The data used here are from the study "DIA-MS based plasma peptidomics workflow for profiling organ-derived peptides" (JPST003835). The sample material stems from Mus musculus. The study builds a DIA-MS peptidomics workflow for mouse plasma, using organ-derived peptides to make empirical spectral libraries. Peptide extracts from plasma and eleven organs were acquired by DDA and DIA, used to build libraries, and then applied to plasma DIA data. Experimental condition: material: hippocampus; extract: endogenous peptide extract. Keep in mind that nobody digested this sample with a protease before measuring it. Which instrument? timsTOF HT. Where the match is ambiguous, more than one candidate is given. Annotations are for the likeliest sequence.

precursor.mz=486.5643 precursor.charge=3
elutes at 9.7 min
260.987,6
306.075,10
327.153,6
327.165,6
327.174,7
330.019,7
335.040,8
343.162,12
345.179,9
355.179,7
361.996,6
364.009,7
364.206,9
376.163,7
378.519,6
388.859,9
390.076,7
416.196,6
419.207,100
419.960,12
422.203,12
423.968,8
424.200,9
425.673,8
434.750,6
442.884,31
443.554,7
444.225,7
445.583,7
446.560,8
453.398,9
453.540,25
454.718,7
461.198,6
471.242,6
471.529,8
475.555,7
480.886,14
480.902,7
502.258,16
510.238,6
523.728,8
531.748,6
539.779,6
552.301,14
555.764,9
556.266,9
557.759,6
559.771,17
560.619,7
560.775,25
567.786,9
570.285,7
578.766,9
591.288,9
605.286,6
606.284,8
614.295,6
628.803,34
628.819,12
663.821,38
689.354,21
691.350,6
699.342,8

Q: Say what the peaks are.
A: 345.179 is y5²⁺, 376.163 is b7-H2O²⁺, 419.207 is y10³⁺, 442.884 is y11³⁺, 480.886 is prec-NH3³⁺, 502.258 is y8²⁺, 531.748 is b9²⁺, 552.301 is y4, 559.771 is y9²⁺, 605.286 is b10²⁺, 663.821 is y11²⁺, 689.354 is y5

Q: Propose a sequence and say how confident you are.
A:
1. MAHDGKEHRFMV (near certain, 99%)